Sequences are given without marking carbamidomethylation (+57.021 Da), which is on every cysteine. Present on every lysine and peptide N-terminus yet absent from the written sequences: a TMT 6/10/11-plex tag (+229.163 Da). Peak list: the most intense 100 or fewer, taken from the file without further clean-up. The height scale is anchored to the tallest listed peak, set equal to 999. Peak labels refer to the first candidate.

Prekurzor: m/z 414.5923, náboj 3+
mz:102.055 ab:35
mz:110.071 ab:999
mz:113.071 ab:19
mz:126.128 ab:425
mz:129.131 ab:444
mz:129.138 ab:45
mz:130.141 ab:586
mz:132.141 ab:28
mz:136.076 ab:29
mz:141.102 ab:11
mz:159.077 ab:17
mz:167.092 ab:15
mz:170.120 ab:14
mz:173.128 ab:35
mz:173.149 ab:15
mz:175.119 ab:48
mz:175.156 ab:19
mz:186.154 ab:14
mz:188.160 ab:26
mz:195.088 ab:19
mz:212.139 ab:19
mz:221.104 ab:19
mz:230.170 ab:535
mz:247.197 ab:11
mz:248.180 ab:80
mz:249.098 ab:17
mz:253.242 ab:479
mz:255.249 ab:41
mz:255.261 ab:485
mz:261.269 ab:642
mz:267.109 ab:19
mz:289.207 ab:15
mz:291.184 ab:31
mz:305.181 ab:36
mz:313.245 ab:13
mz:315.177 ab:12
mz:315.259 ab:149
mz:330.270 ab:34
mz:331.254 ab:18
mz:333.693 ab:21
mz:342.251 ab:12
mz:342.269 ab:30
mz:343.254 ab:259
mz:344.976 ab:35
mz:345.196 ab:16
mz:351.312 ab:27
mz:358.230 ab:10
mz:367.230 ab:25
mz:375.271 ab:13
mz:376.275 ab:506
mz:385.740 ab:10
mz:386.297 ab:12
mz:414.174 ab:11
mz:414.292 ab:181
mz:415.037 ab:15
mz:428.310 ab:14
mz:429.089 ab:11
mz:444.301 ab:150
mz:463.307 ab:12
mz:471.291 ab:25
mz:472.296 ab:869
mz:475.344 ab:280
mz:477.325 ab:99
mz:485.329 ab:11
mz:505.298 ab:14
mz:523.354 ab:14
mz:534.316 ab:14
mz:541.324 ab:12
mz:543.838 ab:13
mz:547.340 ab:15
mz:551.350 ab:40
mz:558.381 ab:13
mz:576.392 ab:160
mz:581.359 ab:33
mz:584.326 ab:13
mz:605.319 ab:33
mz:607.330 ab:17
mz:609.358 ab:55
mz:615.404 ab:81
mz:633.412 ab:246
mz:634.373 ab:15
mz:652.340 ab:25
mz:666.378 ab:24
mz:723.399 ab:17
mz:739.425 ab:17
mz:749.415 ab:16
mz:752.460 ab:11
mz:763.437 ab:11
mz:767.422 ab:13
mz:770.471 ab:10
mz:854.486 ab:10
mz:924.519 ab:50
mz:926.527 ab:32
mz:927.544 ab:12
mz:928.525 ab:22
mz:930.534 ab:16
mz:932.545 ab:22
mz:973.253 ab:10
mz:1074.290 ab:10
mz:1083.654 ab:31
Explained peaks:
376.28,y1
475.34,y2
576.39,y3
633.41,y4
770.47,y5
385.74,y5^2
343.25,b1
472.30,b2
609.36,b3
305.18,b3^2
666.38,b4
333.69,b4^2
767.42,b5
558.38,y3-18
615.40,y4-18
752.46,y5-18
749.42,b5-18
315.26,a1
444.30,a2
581.36,a3
739.43,a5
159.08,internal-GT
167.09,internal-HG-28
195.09,internal-HG
249.10,internal-EH-18
267.11,internal-EH
102.06,immonium E
110.07,immonium H
230.17,whole tag
126.13,tag reporter
129.13,tag reporter
129.14,tag reporter
130.14,tag reporter
Best candidate: IEHGTVK - confident, 99%
Precursor error: +0.4 ppm; Explained intensity: 66%; Cleavages seen: 6 of 6; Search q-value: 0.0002; From protein: glutamate dehydrogenase [NAD(P)(+)] (MGAL_10B037537, A0A8B6DR79); Residues: 337-343; Taxon: Mytilus galloprovincialis; Measured neutral mass: 1240.755 Da; Order not shown by the fragments: none

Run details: Source species: Mytilus galloprovincialis. Recorded for this sample: run type: fraction series; material: gills; mixed conditions: control, solvent control (acetone) and TDCPP 10 µg/L at 7 and 28 days; extract: high pH reversed-phase peptide fraction; fraction: fraction 7. Enzymatic digestion was performed using trypsin. MS used: LTQ Orbitrap Elite.